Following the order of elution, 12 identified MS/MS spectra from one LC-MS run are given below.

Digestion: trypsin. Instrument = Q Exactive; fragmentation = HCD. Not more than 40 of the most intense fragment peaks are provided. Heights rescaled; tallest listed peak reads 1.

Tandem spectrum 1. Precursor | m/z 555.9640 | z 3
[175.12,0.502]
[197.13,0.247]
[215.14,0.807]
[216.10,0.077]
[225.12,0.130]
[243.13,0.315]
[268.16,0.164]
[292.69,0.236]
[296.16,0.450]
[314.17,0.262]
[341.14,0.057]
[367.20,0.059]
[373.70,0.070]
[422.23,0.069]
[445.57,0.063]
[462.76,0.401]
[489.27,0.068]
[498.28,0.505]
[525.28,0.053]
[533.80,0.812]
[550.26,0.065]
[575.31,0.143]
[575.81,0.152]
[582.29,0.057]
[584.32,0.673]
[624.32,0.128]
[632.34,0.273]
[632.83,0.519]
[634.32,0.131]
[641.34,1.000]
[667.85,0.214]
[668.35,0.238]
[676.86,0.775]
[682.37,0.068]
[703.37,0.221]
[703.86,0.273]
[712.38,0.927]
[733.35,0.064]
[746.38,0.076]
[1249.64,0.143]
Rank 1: ELAANTAAPAGDRPRR (confident, 99%)
Elemental formula: C68H116N26O23; Monoisotopic mass: 1664.8707 Da; Precursor mass error: -0.3 ppm; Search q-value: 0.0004
Assigned peaks:
641.34 → y12++
712.38 → y14++
533.80 → y10++
215.14 → a2+
676.86 → y13++
584.32 → y11++
632.83 → y12-NH3++
498.28 → y9++
175.12 → y1+
296.16 → b3-H2O+
462.76 → y8++
243.13 → b2+
632.34 → y12-H2O++
703.86 → y14-NH3++
314.17 → b3+
292.69 → y4++
703.37 → y14-H2O++
667.85 → y13-H2O++
575.81 → y11-NH3++
575.31 → y11-H2O++
225.12 → b2-H2O+
216.10 → int. NT
746.38 → b15++
682.37 → y5-NH3+
489.27 → y9-H2O++
367.20 → b4-H2O+
582.29 → b6-H2O+
341.14 → int. PAGD
525.28 → y10-NH3++

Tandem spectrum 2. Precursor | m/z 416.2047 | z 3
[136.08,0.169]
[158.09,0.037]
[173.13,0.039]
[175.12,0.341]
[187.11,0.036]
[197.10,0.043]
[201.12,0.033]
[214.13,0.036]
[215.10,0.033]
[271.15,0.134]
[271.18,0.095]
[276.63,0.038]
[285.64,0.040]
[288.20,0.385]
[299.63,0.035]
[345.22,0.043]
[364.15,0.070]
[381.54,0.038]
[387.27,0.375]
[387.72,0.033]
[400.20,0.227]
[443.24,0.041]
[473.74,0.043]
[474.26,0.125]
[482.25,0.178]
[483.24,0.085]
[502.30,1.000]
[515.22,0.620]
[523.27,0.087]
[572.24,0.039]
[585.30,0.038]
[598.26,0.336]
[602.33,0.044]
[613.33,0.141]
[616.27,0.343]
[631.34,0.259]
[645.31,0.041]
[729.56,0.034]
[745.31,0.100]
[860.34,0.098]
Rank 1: GRADDTEDVIR (confident, 99%)
Elemental formula: C49H83N17O21; Monoisotopic mass: 1245.5949 Da; Precursor mass error: -2.1 ppm; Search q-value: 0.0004
Assigned peaks:
502.30 → y4+
515.22 → b5+
288.20 → y2+
387.27 → y3+
616.27 → b6+
175.12 → y1+
598.26 → b6-H2O+
631.34 → y5+
400.20 → b4+
613.33 → y5-H2O+
745.31 → b7+
860.34 → b8+
271.18 → y2-NH3+
364.15 → b7-H2O++
197.10 → b2-NH3+
158.09 → y1-NH3+
214.13 → b2+
187.11 → int. DV-CO
299.63 → b6-H2O++
215.10 → int. DV

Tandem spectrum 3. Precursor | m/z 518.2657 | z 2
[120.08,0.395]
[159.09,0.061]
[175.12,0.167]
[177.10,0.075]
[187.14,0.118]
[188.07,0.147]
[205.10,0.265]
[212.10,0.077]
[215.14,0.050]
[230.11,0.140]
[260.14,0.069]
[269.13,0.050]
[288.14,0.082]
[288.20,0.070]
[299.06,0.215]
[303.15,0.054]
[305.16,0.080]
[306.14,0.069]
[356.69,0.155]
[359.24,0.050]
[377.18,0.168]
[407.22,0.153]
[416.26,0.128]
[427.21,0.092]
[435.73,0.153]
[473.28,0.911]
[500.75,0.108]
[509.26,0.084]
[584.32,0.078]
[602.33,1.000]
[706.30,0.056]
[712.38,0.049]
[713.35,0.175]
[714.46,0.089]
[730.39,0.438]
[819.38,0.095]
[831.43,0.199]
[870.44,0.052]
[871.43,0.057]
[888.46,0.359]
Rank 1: FGTQEGGALR (confident, 99%)
Elemental formula: C44H70N14O15; Monoisotopic mass: 1034.5145 Da; Precursor mass error: +2.3 ppm; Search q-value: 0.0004
Assigned peaks:
602.33 → y6+
473.28 → y5+
730.39 → y7+
120.08 → immonium F
888.46 → y9+
205.10 → b2+
831.43 → y8+
175.12 → y1+
356.69 → y7-H2O++
407.22 → y8-H2O++
435.73 → y9-H2O++
230.11 → int. TQ
416.26 → y4+
509.26 → parent-H2O++
288.14 → b3-H2O+
584.32 → y6-H2O+
212.10 → int. TQ-H2O
177.10 → a2+
288.20 → y2+
306.14 → b3+
871.43 → y9-NH3+
870.44 → y9-H2O+
359.24 → y3+
712.38 → y7-H2O+

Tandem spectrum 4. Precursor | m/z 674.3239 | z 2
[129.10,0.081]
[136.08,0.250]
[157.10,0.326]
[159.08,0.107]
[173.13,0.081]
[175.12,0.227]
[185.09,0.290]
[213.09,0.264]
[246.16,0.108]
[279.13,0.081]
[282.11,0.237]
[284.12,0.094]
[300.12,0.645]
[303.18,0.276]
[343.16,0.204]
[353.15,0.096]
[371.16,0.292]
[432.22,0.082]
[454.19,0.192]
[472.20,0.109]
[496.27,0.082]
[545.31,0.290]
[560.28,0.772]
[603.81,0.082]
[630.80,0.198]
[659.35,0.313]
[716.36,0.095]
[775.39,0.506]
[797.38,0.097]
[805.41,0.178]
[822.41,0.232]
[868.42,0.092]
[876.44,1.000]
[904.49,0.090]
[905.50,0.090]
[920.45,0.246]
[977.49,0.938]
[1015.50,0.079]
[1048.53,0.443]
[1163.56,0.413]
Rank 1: SPDATTTELEGAR (confident, 99%)
Elemental formula: C54H90N16O24; Monoisotopic mass: 1346.6314 Da; Precursor mass error: +1.4 ppm; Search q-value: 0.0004
Assigned peaks:
876.44 → y8+
977.49 → y9+
300.12 → b3+
775.39 → y7+
1048.53 → y10+
1163.56 → y11+
157.10 → a2+
371.16 → b4+
185.09 → b2+
545.31 → y5+
303.18 → y3+
213.09 → int. PD
282.11 → b3-H2O+
175.12 → y1+
343.16 → a4+
630.80 → y12++
454.19 → b5-H2O+
472.20 → b5+
246.16 → y2+
353.15 → b4-H2O+
284.12 → int. PDA
432.22 → y4+

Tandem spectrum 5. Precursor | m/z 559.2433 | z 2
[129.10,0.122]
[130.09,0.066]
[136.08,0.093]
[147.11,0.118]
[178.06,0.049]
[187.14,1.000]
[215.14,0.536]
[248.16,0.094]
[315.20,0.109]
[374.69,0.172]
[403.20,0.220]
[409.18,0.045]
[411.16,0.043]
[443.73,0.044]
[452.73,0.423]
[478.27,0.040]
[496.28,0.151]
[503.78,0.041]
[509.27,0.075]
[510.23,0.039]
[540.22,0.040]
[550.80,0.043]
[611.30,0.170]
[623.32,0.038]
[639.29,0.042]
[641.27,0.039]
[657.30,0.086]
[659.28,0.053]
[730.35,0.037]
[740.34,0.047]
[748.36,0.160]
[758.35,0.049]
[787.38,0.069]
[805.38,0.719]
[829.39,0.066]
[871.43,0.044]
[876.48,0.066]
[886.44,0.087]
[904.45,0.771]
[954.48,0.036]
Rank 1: C(+57.02)QGYMYPAK (fairly confident, 90%)
Elemental formula: C49H72N12O14S2; Monoisotopic mass: 1116.4732 Da; Precursor mass error: -1.1 ppm; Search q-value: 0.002
Assigned peaks:
129.10 → y1-H2O+
147.11 → y1+
315.20 → y3+
136.08 → immonium Y
829.39 → y7+
130.09 → y1-NH3+
478.27 → y4+

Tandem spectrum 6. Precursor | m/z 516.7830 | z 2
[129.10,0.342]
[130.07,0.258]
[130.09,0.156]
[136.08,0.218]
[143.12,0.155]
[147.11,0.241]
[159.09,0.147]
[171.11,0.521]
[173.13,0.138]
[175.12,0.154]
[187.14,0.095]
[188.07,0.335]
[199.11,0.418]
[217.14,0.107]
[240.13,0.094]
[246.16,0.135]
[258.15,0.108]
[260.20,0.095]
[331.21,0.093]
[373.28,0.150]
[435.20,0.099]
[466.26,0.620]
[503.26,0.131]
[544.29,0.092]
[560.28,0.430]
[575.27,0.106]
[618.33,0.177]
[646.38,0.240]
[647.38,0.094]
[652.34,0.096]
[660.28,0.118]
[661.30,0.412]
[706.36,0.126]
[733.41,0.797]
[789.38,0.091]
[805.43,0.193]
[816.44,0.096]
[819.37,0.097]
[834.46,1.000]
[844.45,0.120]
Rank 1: TPTSSADLLK (confident, 99%)
Elemental formula: C44H77N11O17; Monoisotopic mass: 1031.5499 Da; Precursor mass error: +1.5 ppm; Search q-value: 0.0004
Assigned peaks:
834.46 → y8+
733.41 → y7+
466.26 → y9++
171.11 → a2+
199.11 → b2+
129.10 → y1-H2O+
147.11 → y1+
646.38 → y6+
130.09 → y1-NH3+
373.28 → y3+
660.28 → b7+
816.44 → y8-H2O+
260.20 → y2+

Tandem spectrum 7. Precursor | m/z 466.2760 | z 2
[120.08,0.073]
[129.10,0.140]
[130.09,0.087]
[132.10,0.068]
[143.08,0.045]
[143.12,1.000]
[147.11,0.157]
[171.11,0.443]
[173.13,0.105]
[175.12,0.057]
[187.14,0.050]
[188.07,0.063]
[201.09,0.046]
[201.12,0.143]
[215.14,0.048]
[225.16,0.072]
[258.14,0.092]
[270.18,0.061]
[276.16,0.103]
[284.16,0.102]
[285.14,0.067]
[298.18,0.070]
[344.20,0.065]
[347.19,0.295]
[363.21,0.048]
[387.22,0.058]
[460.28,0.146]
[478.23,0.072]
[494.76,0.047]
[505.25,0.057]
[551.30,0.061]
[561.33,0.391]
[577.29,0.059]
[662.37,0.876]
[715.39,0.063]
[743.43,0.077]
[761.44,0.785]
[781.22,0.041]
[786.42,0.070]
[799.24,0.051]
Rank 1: GIVTTIAEK (confident, 99%)
Elemental formula: C41H74N10O14; Monoisotopic mass: 930.5386 Da; Precursor mass error: -1.2 ppm; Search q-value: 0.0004
Assigned peaks:
143.12 → a2+
662.37 → y6+
761.44 → y7+
171.11 → b2+
561.33 → y5+
347.19 → y3+
147.11 → y1+
460.28 → y4+
201.12 → int. VT
129.10 → y1-H2O+
173.13 → int. VT-CO
276.16 → y2+
258.14 → y2-H2O+
130.09 → y1-NH3+
743.43 → y7-H2O+
270.18 → b3+
387.22 → int. TTIA
187.14 → int. TI-CO
215.14 → int. TI
201.09 → int. AE

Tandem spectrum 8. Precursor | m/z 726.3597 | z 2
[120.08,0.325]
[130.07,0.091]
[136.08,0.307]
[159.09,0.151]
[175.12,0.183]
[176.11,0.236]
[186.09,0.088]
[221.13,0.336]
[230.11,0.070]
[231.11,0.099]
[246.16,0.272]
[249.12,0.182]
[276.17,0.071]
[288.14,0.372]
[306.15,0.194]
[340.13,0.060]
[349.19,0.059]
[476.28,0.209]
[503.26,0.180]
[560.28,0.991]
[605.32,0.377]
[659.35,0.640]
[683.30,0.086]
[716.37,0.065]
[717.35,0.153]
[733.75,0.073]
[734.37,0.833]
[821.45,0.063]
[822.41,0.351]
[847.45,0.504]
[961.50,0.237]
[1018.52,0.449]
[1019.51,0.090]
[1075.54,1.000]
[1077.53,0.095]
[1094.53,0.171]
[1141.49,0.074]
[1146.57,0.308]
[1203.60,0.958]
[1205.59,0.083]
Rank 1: FTGAGGNLEETVTR (confident, 99%)
Elemental formula: C61H98N18O23; Monoisotopic mass: 1450.7052 Da; Precursor mass error: -0.3 ppm; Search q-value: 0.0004
Assigned peaks:
1075.54 → y10+
1203.60 → y12+
734.37 → y6+
847.45 → y7+
1018.52 → y9+
605.32 → y5+
288.14 → b3-H2O+
221.13 → a2+
120.08 → immonium F
1146.57 → y11+
961.50 → y8+
476.28 → y4+
306.15 → b3+
175.12 → y1+
249.12 → b2+
717.35 → parent-H2O++
231.11 → b2-H2O+
186.09 → int. GAG
276.17 → y2+
230.11 → int. TGA
716.37 → y6-H2O+

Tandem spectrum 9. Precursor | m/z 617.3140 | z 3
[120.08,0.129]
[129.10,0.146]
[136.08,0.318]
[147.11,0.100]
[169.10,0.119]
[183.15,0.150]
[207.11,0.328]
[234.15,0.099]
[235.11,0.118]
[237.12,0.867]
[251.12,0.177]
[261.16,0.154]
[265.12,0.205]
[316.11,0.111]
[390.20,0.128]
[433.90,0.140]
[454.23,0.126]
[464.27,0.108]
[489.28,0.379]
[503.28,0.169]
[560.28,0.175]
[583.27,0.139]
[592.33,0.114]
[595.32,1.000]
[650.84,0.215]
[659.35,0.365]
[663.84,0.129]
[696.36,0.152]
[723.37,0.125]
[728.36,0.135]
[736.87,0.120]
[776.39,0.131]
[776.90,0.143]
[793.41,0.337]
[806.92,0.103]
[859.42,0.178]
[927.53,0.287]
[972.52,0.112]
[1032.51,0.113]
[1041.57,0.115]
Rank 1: TYIEQDKLYLEGYSK (confident, 99%)
Elemental formula: C85H128N18O28; Monoisotopic mass: 1848.9145 Da; Precursor mass error: +3.0 ppm; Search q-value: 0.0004
Assigned peaks:
237.12 → a2+
793.41 → y13++
136.08 → immonium Y
265.12 → b2+
859.42 → y7+
696.36 → y6+
129.10 → y1-H2O+
583.27 → y5+
454.23 → y4+
736.87 → y12++
147.11 → y1+
234.15 → y2+

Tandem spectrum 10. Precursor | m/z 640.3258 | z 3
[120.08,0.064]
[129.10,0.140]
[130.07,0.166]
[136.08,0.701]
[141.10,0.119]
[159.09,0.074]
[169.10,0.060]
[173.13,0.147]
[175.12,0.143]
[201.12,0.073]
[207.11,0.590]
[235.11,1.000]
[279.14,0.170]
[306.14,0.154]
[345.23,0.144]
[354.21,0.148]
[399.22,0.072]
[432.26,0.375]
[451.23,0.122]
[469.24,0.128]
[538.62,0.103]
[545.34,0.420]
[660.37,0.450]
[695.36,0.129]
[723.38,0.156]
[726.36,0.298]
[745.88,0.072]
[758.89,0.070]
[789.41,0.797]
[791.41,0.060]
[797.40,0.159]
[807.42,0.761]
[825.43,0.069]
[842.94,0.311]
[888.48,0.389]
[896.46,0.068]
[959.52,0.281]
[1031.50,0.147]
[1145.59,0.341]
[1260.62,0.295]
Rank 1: YAAPAGKDWAVEDLSGLR (confident, 99%)
Elemental formula: C86H131N23O27; Monoisotopic mass: 1917.9585 Da; Precursor mass error: -1.5 ppm; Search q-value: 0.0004
Assigned peaks:
235.11 → b2+
789.41 → y7+
807.42 → y15++
136.08 → immonium Y
207.11 → a2+
660.37 → y6+
545.34 → y5+
888.48 → y8+
432.26 → y4+
1145.59 → y10+
842.94 → y16++
1260.62 → y11+
959.52 → y9+
723.38 → y13++
306.14 → b3+
354.21 → int. PAGK
1031.50 → b10+
173.13 → int. LS-CO
345.23 → y3+
175.12 → y1+
469.24 → int. PAGKD
141.10 → int. AP-CO
538.62 → y15+++
159.09 → immonium W
201.12 → int. LS
758.89 → y14++
169.10 → int. AP

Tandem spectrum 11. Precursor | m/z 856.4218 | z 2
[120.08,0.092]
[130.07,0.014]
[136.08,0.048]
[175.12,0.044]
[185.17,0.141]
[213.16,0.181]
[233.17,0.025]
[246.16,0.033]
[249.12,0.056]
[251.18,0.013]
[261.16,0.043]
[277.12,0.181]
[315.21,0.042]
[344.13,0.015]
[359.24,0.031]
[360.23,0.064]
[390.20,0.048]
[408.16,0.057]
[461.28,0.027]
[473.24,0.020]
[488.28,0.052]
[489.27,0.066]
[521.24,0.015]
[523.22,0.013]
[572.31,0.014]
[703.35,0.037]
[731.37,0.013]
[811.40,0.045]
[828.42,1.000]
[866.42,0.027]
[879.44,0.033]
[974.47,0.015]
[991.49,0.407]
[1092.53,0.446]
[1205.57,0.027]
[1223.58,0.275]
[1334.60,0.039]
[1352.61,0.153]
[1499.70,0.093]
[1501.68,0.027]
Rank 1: VLFEMTYPNEEIAR (confident, 99%)
Elemental formula: C77H118N18O24S; Monoisotopic mass: 1710.8287 Da; Precursor mass error: +0.2 ppm; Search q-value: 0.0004
Assigned peaks:
828.42 → y7+
1092.53 → y9+
991.49 → y8+
1223.58 → y10+
277.12 → int. FE
213.16 → b2+
1352.61 → y11+
185.17 → a2+
1499.70 → y12+
120.08 → immonium F
489.27 → b4+
360.23 → b3+
408.16 → int. FEM
249.12 → int. FE-CO
488.28 → y4+
390.20 → int. LFE
136.08 → immonium Y
811.40 → y7-NH3+
175.12 → y1+
261.16 → int. LF
1334.60 → y11-H2O+
703.35 → b6-H2O+
246.16 → y2+
359.24 → y3+
1205.57 → y10-H2O+
866.42 → b7-H2O+
461.28 → a4+
233.17 → int. LF-CO
521.24 → int. LFEM
974.47 → y8-NH3+
731.37 → y6+

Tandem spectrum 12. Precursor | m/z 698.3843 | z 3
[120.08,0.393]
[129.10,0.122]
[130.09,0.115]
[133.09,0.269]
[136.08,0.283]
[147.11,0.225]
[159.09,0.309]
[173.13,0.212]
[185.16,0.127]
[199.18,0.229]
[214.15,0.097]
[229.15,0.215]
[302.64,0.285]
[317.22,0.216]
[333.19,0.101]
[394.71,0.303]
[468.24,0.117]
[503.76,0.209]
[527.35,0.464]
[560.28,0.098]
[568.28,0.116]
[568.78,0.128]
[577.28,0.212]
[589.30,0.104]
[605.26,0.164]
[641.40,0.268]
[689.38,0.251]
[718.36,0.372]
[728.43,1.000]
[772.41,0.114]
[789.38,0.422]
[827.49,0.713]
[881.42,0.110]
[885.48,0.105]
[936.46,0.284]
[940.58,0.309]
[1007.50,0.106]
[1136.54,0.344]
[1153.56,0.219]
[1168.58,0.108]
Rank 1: QLDGAHIAFAELVSNPIGLK (fairly confident, 90%)
Elemental formula: C95H153N25O28; Monoisotopic mass: 2092.1317 Da; Precursor mass error: -0.3 ppm; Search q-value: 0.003
Assigned peaks:
728.43 → y7+
827.49 → y8+
527.35 → y5+
789.38 → b8-NH3+
120.08 → immonium F
718.36 → b7-NH3+
1136.54 → b11-NH3+
940.58 → y9+
394.71 → b8-H2O++
302.64 → b6-H2O++
936.46 → b9-NH3+
641.40 → y6+
147.11 → y1+
1153.56 → b11+
317.22 → y3+
577.28 → b11++
503.76 → b10-H2O++
568.78 → b11-H2O++ iso1
129.10 → y1-H2O+
468.24 → b9-H2O++
568.28 → b11-H2O++
130.09 → y1-NH3+
1007.50 → b10-NH3+
214.15 → a2+